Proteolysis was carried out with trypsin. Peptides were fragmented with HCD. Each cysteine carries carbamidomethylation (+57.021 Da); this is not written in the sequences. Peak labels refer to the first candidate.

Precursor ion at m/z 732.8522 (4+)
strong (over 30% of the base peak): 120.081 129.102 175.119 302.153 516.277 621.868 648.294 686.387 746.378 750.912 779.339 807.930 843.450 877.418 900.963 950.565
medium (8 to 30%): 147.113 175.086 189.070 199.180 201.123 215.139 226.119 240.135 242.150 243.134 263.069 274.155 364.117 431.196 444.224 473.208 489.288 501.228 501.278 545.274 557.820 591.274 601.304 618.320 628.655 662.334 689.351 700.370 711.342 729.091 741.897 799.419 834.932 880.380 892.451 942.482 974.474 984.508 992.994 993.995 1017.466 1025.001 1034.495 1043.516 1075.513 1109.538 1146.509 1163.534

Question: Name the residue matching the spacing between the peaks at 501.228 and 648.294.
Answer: Measured gap 147.066 versus residue mass 147.068: a match to phenylalanine (F).

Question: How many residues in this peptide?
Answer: It has 25 residues.

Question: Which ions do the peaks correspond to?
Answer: 120.081 is b2-H2O 2+; 175.119 is y1; 240.135 is b2-NH3; 263.069 is internal M(+15.99)D; 364.117 is internal TM(+15.99)D; 489.288 is y4; 501.228 is b4; 501.278 is y9 2+; 557.820 is y10 2+; 601.304 is y5-NH3; 621.868 is y11 2+; 648.294 is b5; 686.387 is y12 2+; 700.370 is y6-NH3; 741.897 is y13-H2O 2+; 750.912 is y13 2+; 779.339 is b6; 799.419 is y14-NH3 2+; 807.930 is y14 2+; 834.932 is y15-NH3 2+; 843.450 is y15 2+; 880.380 is b7; 892.451 is y16-NH3 2+; 900.963 is y16 2+; 942.482 is y17-CH4SO 2+; 974.474 is y17 2+; 984.508 is y9-NH3; 1025.001 is y18 2+

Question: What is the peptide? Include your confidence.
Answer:
* KQEDFMTTM(+15.99)DANEEKINAVVETGRR [near certain, 99%]

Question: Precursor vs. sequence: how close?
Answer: Calculation gives m/z 732.8511, hence an error of +1.5 ppm.

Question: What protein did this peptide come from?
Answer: Spectrin beta chain, non-erythrocytic 1 (SPTBN1, Q01082), residues 1210 to 1234.

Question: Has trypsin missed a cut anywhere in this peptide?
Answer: Total missed: 3 (after K1, K15 and R24).